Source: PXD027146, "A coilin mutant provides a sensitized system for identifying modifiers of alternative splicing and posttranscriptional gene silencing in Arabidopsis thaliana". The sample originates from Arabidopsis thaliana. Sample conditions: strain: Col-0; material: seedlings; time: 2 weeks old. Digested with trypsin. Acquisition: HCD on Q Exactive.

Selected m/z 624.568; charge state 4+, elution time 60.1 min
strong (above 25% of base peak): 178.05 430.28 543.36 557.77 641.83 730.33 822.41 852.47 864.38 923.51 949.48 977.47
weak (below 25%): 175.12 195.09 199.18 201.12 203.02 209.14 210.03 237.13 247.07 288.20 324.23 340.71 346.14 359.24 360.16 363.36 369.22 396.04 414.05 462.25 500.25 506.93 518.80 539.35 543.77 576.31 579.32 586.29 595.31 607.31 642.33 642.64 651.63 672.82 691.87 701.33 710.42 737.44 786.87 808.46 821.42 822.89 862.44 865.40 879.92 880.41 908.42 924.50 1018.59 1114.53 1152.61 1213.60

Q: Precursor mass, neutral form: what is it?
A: Neutral mass: 2494.243 Da; formula: (m/z − 1.00728) × 4.

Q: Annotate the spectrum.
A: 175.12 -> y_1 +R, 288.20 -> y_2 +L, 359.24 -> y_3 +A, 430.28 -> y_4 +A, 543.36 -> y_5 +I, 340.71 -> y_6++ +H, 737.44 -> y_7 +G, 369.22 -> y_7++, 852.47 -> y_8 +D, 923.51 -> y_9 +A, 462.25 -> y_9++, 518.80 -> y_10++ +L, 576.31 -> y_11++ +D, 641.83 -> y_12++ +M, 506.93 -> y_14+++ +HV, 586.29 -> b_6, 701.33 -> b_7 +D, 864.38 -> b_8 +Y, 977.47 -> b_9 +I, 1114.53 -> b_10 +H, 557.77 -> b_10++, 1213.60 -> b_11 +V, 607.31 -> b_11++, 672.82 -> b_12++ +M, 730.33 -> b_13++ +D, 786.87 -> b_14++ +L, 822.41 -> b_15++ +A, 879.92 -> b_16++ +D, 908.42 -> b_17++ +G, 651.63 -> b_18+++ +H, 1018.59 -> y_10-H2O, 949.48 -> a_9, 195.09 -> internal-GH, 209.14 -> internal-HV-CO, 237.13 -> internal-HV, 247.07 -> internal-MD, 346.14 -> internal-VMD, 360.16 -> internal-MDL

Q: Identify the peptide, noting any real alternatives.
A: DGTGVRDYIHVMDLADGHIAALR
Confidence: 99%
Not ruled out: none

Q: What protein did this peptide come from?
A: UDP-glucose 4-epimerase 2 (UGE2, Q9T0A7), residues 230 to 252 (other genes whose proteins hold it: 1).

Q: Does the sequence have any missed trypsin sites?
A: Missed sites: 1, after R6.

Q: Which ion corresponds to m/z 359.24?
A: The peak at m/z 359.24 is assigned to y_3, which represents the last 3 residues (ALR), charge 1+.